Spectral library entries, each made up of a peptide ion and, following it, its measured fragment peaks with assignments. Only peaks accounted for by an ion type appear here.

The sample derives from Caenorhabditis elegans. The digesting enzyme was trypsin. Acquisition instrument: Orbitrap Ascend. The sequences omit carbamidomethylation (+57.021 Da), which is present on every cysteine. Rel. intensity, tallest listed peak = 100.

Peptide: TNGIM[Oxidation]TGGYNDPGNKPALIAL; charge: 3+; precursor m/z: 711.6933
203.139:100 y2
1140.461:63 b11
132.102:50 y1
909.429:40 b18++
900.919:33 b18-NH3++
993.608:29 y10
965.968:24 b19++
273.119:22 b3
497.308:20 y10++
900.421:19 b18-H2O++
852.885:19 b17++
282.181:17 internal-PAL
1123.444:16 b11-NH3
136.076:16 Y immonium
956.959:15 b19-H2O++
533.238:14 b5
185.129:12 y2-H2O
358.209:12 a4
1001.482:12 b20++
386.204:12 b4
565.309:12 internal-PGNKPA
169.097:12 internal-PA
1408.579:12 b14
911.395:11 b9
397.219:10 internal-PGNK
1122.455:10 b11-H2O
844.375:10 b17-NH3++
1025.432:10 b10
410.277:10 internal-KPAL
395.265:9 internal-PALI
893.374:8 b9-H2O
216.098:8 b2
896.555:8 y9
883.395:7 a9
843.881:7 b17-H2O++
515.229:7 b5-H2O
Posterior probability: 0.99

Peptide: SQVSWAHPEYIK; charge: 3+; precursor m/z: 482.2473
615.319:100 y10++
216.097:84 b2
565.785:78 y9++
136.076:65 Y immonium
649.355:64 y5
858.448:29 y7 isotope
857.453:29 y7
147.113:29 y1
786.418:27 y6
129.102:25 y1-H2O
670.834:22 y11-NH3++
159.092:21 W immonium
522.270:16 y8++
130.086:15 y1-NH3
110.071:14 H immonium
476.570:12 parent-NH3+++
768.404:9 y6-H2O
260.196:9 y2
423.261:9 y3
199.071:9 b2-NH3
393.711:9 y6++
Posterior probability: 0.99

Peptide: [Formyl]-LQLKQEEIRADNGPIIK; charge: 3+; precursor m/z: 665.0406
270.145:100 b2
805.945:90 y14++
147.113:88 y1
129.102:82 y1-H2O
867.466:82 b15++
548.827:82 y10++
741.900:80 y13++
762.397:73 b13++
862.488:67 y15++
260.196:53 y2
676.857:47 b11++
130.086:42 y1-NH3
733.888:36 b12++
733.389:25 y13-NH3++
641.397:25 y6
732.895:23 y13-H2O++
924.502:22 b16++ isotope
897.468:22 b7
242.150:21 a2
242.186:20 y2-H2O
858.464:16 b15-H2O++
924.000:16 b16++
383.228:16 b3
810.926:15 b14++
753.887:14 b13-NH3++
142.086:14 b1
575.330:14 y15+++
252.136:13 b2-H2O
802.410:12 b14-NH3++
Posterior probability: 0.85